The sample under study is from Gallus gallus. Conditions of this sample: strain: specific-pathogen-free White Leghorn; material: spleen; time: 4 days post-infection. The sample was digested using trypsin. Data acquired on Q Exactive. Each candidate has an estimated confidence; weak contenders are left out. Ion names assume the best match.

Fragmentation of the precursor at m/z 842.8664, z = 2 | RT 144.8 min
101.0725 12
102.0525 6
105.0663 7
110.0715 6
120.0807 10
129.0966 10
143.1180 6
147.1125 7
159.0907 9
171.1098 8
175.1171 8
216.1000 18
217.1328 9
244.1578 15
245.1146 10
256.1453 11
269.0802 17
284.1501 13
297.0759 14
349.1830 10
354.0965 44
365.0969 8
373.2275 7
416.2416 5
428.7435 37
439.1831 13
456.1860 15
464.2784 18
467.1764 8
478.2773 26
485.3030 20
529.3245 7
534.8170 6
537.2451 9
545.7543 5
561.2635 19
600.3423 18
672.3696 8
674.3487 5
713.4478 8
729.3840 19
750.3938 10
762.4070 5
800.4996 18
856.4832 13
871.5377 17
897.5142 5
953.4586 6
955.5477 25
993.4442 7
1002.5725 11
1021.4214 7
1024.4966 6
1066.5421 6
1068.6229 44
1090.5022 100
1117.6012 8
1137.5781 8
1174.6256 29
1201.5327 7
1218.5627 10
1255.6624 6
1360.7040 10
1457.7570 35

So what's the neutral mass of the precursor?
Subtract 1.00728 from the m/z and multiply the result by 2: 1683.718 Da.

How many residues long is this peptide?
A total of 15 residues.

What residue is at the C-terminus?
Arginine, R.

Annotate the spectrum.
101.0725 imm Q, 120.0807 imm F, 175.1171 y1, 269.0802 a2, 297.0759 b2, 349.1830 y3, 354.0965 b3, 439.1831 a4, 467.1764 b4, 537.2451 y10-NH3++, 545.7543 y10++, 561.2635 y5, 674.3487 y6, 993.4442 y9, 1090.5022 y10, 1201.5327 y11-NH3, 1218.5627 y11

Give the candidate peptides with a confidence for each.
C(+45.99)FGLQPGC(+45.99)LLPDSSR
Assignment confidence: 0.99
Other possibilities: none

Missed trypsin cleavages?
No missed sites.

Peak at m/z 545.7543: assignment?
m/z: 545.7543 | Ion: y10++ | Description: the last 10 residues (PGCLLPDSSR), charge 2+

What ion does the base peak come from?
It is y10 at m/z 1090.5022: the last 10 residues (PGCLLPDSSR), charge 1+.

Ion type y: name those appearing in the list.
y1, y3, y5, y6, y9, y10 and y11.